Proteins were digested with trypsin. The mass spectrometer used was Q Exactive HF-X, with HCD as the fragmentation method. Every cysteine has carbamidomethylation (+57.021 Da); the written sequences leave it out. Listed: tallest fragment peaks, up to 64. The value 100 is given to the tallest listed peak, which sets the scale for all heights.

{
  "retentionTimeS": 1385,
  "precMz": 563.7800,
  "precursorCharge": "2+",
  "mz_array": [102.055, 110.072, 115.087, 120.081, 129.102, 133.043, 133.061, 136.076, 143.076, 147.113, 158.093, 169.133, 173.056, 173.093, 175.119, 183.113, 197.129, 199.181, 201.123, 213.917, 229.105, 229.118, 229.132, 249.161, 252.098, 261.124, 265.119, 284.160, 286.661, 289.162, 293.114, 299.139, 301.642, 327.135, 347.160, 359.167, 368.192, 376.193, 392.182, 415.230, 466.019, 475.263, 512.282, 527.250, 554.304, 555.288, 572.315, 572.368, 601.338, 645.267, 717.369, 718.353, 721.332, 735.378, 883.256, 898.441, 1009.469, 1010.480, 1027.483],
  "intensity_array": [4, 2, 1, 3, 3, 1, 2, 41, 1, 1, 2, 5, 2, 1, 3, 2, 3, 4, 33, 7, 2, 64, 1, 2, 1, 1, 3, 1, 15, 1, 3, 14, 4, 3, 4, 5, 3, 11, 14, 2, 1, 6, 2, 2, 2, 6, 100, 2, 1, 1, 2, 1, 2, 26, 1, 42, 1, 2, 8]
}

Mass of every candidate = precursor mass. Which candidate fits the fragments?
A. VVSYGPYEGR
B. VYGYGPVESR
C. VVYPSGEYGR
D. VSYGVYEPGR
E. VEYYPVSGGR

The answer is E, VEYYPVSGGR. b and y ions matched in the spectrum: 2 for A, 2 for B, 2 for C, 2 for D and 12 for E.

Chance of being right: 0.99
Marked peaks: [(102.055, "imm. E"), (136.076, "imm. Y"), (158.093, "y1-NH3"), (169.133, "PV-CO internal"), (175.119, "y1"), (197.129, "PV internal"), (201.123, "a2"), (229.118, "b2"), (229.132, "y5-H2O²⁺"), (261.124, "YP internal"), (265.119, "EY-CO internal"), (284.160, "PVS internal"), (286.661, "y6²⁺"), (289.162, "y3"), (293.114, "EY internal"), (299.139, "YY-CO internal"), (327.135, "YY internal"), (359.167, "y4-NH3"), (368.192, "y7²⁺"), (376.193, "y4"), (392.182, "b3"), (475.263, "y5"), (554.304, "y6-H2O"), (555.288, "y6-NH3"), (572.315, "y6"), (717.369, "y7-H2O"), (718.353, "y7-NH3"), (735.378, "y7"), (898.441, "y8"), (1009.469, "y9-H2O"), (1027.483, "y9")]